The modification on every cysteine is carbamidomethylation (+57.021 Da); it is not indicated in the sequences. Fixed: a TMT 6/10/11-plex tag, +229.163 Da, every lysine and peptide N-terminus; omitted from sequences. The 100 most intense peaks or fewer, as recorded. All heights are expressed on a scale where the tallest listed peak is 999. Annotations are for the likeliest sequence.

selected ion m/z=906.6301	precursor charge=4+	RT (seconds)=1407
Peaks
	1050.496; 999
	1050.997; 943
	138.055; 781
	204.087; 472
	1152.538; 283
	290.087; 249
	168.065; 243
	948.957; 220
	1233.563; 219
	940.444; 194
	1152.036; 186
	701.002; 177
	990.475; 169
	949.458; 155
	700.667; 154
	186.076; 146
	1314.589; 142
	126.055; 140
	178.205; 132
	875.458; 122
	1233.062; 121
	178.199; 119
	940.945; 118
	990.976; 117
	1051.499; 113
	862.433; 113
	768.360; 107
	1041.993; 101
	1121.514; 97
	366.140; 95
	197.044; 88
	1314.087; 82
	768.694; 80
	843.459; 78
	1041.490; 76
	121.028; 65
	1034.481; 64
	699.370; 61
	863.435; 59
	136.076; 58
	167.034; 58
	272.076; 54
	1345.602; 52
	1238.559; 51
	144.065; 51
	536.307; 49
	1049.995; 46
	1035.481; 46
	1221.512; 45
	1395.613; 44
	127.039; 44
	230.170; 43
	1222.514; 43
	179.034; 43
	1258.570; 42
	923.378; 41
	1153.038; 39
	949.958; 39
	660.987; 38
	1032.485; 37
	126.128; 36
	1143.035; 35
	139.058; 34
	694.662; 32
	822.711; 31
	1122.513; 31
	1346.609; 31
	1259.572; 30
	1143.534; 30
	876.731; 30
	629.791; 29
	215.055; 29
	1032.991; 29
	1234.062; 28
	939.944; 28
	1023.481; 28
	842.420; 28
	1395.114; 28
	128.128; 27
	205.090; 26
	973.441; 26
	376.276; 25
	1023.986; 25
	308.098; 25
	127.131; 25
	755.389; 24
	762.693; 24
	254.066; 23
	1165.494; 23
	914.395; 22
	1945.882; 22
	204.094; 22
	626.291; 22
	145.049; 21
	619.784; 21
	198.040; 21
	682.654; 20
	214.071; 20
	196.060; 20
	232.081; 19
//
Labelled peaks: 376.276 (y1) | 536.307 (y2) | 699.370 (y3) | 862.433 (y4) | 1034.481 (y6) | 1121.514 (y7) | 1258.570 (y8) | 629.791 (y8^2) | 1345.602 (y9) | 138.055 (oxonium HexNAc fragment) | 144.065 (oxonium HexNAc fragment) | 168.065 (oxonium HexNAc-2H2O) | 186.076 (oxonium HexNAc-H2O) | 204.087 (oxonium HexNAc) | 290.087 (oxonium NeuGc-H2O) | 308.098 (oxonium NeuGc) | 366.140 (oxonium HexHexNAc) | 700.667 (Y1^3) | 768.360 (Y2^3) | 948.957 (Y0^2) | 1050.496 (Y1^2) | 1152.036 (Y2^2) | 1233.062 (Y3^2) | 1314.087 (Y4^2) | 1395.114 (Y5^2) | 136.076 (Imm-Y) | 230.170 (cleaved tag) | 126.128 (reporter) | 127.131 (reporter) | 128.128 (reporter) | 139.058 (oxonium HexNAc fragment+i) | 205.090 (oxonium HexNAc+i) | 701.002 (Y1^3+i) | 768.694 (Y2^3+i) | 863.435 (y4+i) | 949.458 (Y0^2+i) | 949.958 (Y0^2+2i) | 1035.481 (y6+i) | 1050.997 (Y1^2+i) | 1051.499 (Y1^2+2i) | 1122.513 (y7+i) | 1152.538 (Y2^2+i) | 1153.038 (Y2^2+2i) | 1233.563 (Y3^2+i) | 1234.062 (Y3^2+2i) | 1259.572 (y8+i) | 1314.589 (Y4^2+i) | 1346.609 (y9+i) | 1395.613 (Y5^2+i)
Best candidate: AN(+1726.59)HSHSGDYYCK - 90%
PTMs: an N-glycan of composition HexNAc3Hex5NeuGc1 on N2
Chemical formula: C141[13C]8H229N25[15N]2O74S
Calculated monoisotopic mass: 3622.4916 Da
Precursor error: -0.1 ppm
Explained intensity: 73%
Order not shown by the fragments: A1-H3, G7-D8

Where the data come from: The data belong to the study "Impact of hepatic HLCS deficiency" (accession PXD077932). Organism of origin: Mus musculus. The digestion used trypsin. Spectra were recorded on Orbitrap Fusion Lumos using HCD fragmentation.